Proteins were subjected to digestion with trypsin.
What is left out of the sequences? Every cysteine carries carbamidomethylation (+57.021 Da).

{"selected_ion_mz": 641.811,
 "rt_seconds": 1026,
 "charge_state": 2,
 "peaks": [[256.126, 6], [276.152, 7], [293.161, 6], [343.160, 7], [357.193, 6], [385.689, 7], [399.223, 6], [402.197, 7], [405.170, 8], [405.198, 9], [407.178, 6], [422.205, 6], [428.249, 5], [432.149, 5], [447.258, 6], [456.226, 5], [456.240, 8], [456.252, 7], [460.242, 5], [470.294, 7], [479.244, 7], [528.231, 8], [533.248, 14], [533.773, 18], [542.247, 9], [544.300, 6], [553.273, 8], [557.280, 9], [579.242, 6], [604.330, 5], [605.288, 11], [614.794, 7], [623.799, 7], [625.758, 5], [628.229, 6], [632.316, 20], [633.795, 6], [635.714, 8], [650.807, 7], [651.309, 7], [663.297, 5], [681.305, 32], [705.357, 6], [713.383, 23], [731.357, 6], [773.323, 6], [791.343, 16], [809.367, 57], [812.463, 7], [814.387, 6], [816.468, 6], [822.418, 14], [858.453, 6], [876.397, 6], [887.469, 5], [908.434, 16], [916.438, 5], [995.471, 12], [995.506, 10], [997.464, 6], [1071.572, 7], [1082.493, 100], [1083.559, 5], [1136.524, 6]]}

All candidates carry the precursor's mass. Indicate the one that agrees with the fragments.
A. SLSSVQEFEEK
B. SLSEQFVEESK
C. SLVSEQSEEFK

A. Count the b and y ions that match: 9 for A, 3 for B and 3 for C.

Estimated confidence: 0.99
Explained peaks: 276.152: y2+, 402.197: internal SSVQ, 405.198: y3+, 456.240: b5-H2O+, 533.248: y9-NH3++, 663.297: y5-H2O+, 681.305: y5+, 731.357: b7+, 791.343: y6-H2O+, 809.367: y6+, 908.434: y7+, 995.471: y8+, 1082.493: y9+, 1136.524: b10+